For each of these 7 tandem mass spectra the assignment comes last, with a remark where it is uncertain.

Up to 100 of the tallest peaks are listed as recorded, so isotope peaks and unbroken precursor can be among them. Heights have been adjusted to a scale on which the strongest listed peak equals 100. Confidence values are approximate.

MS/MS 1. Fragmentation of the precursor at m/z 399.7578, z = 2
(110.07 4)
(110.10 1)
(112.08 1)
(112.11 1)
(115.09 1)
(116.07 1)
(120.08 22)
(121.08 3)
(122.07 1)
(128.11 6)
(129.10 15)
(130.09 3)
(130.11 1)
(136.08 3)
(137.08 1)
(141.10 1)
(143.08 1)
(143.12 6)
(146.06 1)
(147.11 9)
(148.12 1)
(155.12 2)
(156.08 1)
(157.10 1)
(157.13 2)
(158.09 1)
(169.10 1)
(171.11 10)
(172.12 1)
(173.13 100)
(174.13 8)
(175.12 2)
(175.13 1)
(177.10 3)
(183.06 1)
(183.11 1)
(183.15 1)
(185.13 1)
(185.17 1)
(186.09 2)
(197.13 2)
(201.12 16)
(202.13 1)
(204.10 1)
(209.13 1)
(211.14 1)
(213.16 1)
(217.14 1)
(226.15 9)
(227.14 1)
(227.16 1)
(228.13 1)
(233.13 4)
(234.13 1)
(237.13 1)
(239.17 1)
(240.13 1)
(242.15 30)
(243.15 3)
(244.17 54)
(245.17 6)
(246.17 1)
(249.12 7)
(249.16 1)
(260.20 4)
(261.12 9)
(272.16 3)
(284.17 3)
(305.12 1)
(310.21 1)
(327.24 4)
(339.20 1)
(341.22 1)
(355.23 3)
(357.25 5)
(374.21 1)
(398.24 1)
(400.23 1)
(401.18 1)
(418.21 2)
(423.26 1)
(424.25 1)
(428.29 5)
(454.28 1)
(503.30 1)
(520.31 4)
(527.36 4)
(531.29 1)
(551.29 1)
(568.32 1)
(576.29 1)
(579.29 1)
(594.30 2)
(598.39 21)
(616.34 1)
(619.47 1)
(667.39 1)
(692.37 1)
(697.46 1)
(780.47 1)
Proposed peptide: TVAVALPK
Assignment confidence: very likely
Formula: C37H67N9O10 | Error: -0.1 ppm | Share of listed intensity explained: 73% | Bonds covered: 7 of 7
Fragment ions:
| m/z | ion |
|---|---|
| 147.11 | y1 +K |
| 244.17 | y2 +P |
| 357.25 | y3 +L |
| 428.29 | y4 +A |
| 527.36 | y5 +V |
| 598.39 | y6 +A |
| 697.46 | y7 +V |
| 201.12 | b2 +TV |
| 272.16 | b3 +A |
| 129.10 | y1-H2O |
| 130.09 | y1-NH3 |
| 226.15 | y2-H2O |
| 227.14 | y2-NH3 |
| 183.11 | b2-H2O |
| 424.25 | b5-H2O |
| 173.13 | a2 |
| 143.12 | int(VA-CO) |
| 157.13 | int(AL-CO) |
| 171.11 | int(VA) |
| 183.15 | int(LP-CO) |
| 185.13 | int(AL) |
| 211.14 | int(LP) |
| 242.15 | int(AVA) |
| 341.22 | int(VAVA) |
| 355.23 | int(AVAL) |
| 130.11 | y1-H2O isotope |
| 148.12 | y1 isotope |
| 172.12 | int(VA) isotope |
| 174.13 | a2 isotope |
| 175.13 | a2 2nd isotope |
| 202.13 | b2 isotope |
| 227.16 | y2-H2O isotope |
| 243.15 | int(AVA) isotope |
| 245.17 | y2 isotope |
| 246.17 | y2 2nd isotope |

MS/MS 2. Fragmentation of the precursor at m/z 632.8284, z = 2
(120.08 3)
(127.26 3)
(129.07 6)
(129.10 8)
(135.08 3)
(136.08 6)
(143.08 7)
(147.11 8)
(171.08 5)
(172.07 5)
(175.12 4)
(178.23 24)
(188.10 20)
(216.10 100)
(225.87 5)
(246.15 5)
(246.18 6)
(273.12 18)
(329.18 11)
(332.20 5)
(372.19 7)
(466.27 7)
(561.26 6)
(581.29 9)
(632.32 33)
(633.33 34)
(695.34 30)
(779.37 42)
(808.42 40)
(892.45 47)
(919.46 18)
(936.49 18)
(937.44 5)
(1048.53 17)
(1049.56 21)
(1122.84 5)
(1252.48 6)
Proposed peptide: unknown

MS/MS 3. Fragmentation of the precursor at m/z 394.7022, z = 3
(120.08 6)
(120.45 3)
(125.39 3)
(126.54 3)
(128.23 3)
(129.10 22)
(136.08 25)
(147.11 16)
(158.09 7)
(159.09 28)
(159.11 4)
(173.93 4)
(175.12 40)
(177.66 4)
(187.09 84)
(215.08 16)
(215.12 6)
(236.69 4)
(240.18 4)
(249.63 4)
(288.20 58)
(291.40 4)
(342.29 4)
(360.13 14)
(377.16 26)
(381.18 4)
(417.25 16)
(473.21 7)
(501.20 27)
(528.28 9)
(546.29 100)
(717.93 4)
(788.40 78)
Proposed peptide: no confident match

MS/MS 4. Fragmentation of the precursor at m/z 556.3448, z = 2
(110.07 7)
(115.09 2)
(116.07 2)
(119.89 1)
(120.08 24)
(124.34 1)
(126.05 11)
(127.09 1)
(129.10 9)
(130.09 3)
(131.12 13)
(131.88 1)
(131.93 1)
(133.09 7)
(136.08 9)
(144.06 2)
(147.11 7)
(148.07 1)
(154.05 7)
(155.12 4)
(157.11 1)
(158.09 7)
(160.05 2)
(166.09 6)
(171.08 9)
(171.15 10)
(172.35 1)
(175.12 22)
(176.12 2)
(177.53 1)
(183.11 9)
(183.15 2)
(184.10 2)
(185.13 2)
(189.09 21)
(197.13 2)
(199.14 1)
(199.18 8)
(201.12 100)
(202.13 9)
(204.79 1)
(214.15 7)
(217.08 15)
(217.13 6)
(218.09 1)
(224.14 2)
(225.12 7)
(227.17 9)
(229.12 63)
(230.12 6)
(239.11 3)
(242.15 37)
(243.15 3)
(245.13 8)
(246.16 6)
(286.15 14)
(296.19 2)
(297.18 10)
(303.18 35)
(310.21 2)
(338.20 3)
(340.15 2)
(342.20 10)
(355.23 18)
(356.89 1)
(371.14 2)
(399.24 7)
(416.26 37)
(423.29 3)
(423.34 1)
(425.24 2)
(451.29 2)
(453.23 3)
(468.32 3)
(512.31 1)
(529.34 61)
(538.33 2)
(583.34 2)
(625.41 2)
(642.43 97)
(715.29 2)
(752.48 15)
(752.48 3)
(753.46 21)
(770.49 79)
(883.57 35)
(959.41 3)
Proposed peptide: SIITAPIGAIR
Assignment confidence: toss-up
Fragment ions:
| m/z | ion |
|---|---|
| 175.12 | y1 +R |
| 416.26 | y4 +GAI |
| 529.34 | y5 +I |
| 201.12 | b2 +SI |
| 157.11 | y1-H2O |
| 158.09 | y1-NH3 |
| 399.24 | y4-NH3 |
| 512.31 | y5-NH3 |
| 183.11 | b2-H2O |
| 296.19 | b3-H2O |
| 242.15 | int(IGA) |
| 355.23 | int(IGAI) |
| 176.12 | y1 isotope |
| 202.13 | b2 isotope |
| 243.15 | int(IGA) isotope |

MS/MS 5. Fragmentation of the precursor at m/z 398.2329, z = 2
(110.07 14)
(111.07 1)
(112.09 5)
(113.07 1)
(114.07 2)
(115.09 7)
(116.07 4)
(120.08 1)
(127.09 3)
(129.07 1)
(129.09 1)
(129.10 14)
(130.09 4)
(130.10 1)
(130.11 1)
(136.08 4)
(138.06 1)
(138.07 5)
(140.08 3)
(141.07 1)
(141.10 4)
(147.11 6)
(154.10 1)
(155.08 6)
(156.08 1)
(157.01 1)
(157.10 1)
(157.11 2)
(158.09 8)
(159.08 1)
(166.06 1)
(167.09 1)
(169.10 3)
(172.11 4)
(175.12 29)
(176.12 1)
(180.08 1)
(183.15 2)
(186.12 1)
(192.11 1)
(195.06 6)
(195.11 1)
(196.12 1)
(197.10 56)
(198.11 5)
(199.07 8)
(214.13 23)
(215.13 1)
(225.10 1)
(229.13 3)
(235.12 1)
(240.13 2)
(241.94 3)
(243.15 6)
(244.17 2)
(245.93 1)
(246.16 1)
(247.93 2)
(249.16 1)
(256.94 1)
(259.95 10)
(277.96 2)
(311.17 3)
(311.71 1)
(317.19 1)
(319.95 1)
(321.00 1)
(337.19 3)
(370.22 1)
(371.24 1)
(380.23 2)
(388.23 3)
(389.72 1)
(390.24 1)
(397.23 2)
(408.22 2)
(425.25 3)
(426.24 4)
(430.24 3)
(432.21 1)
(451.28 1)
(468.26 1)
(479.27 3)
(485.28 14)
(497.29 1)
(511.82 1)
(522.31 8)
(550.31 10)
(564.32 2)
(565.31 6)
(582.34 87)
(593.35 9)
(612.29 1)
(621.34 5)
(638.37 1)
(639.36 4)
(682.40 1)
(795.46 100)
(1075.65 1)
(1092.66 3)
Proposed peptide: GRPPAAAR
Assignment confidence: very likely
Formula: C33H58N14O9 | Error: +0.2 ppm | Share of listed intensity explained: 71% | Bonds covered: 6 of 7
Fragment ions:
| m/z | ion |
|---|---|
| 175.12 | y1 +R |
| 246.16 | y2 +A |
| 317.19 | y3 +A |
| 388.23 | y4 +A |
| 485.28 | y5 +P |
| 243.15 | y5^2+ |
| 582.34 | y6 +P |
| 214.13 | b2 +GR |
| 479.27 | b5 +PPA |
| 550.31 | b6 +A |
| 621.34 | b7 +A |
| 311.17 | b7^2+ |
| 157.11 | y1-H2O |
| 158.09 | y1-NH3 |
| 229.13 | y2-NH3 |
| 370.22 | y4-H2O |
| 468.26 | y5-NH3 |
| 565.31 | y6-NH3 |
| 196.12 | b2-H2O |
| 197.10 | b2-NH3 |
| 451.28 | a5 |
| 522.31 | a6 |
| 593.35 | a7 |
| 389.72 | parent-NH3^2+ |
| 795.46 | parent |
| 141.10 | int(PA-CO) |
| 169.10 | int(PA) |
| 195.11 | int(PP) |
| 240.13 | int(PAA) |
| 337.19 | int(PPAA) |
| 408.22 | int(PPAAA) |
| 112.09 | imm. R-NH3 |
| 176.12 | y1 isotope |
| 198.11 | b2-NH3 isotope |
| 215.13 | b2 isotope |

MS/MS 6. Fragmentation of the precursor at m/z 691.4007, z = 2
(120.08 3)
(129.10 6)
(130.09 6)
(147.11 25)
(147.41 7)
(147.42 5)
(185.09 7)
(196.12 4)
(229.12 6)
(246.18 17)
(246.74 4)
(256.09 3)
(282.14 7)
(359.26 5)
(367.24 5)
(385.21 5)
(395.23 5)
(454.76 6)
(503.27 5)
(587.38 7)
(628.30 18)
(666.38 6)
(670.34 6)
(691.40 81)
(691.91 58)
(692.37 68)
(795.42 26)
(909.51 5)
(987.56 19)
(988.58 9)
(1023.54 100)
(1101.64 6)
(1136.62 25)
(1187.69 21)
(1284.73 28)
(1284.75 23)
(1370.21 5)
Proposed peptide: TSITTYKDIIVK
Assignment confidence: likely
Fragment ions:
| m/z | ion |
|---|---|
| 147.11 | y1 +K |
| 246.18 | y2 +V |
| 359.26 | y3 +I |
| 587.38 | y5 +DI |
| 795.42 | b7 |
| 1023.54 | b9 +DI |
| 1136.62 | b10 +I |
| 129.10 | y1-H2O |
| 130.09 | y1-NH3 |
| 385.21 | b4-H2O |
| 503.27 | b9-H2O^2+ |
| 691.40 | parent^2+ |
| 229.12 | int(DI) |
| 691.91 | parent^2+ isotope |

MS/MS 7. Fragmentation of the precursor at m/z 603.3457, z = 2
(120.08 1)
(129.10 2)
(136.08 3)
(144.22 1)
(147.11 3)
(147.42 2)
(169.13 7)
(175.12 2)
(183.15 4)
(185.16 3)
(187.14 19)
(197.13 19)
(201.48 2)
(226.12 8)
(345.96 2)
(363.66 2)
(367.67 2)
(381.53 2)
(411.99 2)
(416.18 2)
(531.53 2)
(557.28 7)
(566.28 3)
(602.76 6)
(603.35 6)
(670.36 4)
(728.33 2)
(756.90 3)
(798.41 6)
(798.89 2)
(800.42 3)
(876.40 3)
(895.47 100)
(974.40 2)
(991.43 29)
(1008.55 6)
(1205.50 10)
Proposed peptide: unknown

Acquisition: Organisms in this study: Spodoptera frugiperda and Trichoplusia ni. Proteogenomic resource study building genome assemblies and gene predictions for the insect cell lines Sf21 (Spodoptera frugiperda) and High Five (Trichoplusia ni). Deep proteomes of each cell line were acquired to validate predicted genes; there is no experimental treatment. The protein sample was treated with trypsin for digestion. The peak lists were processed by MaxQuant, which moves fragments of known charge to their 1+ m/z.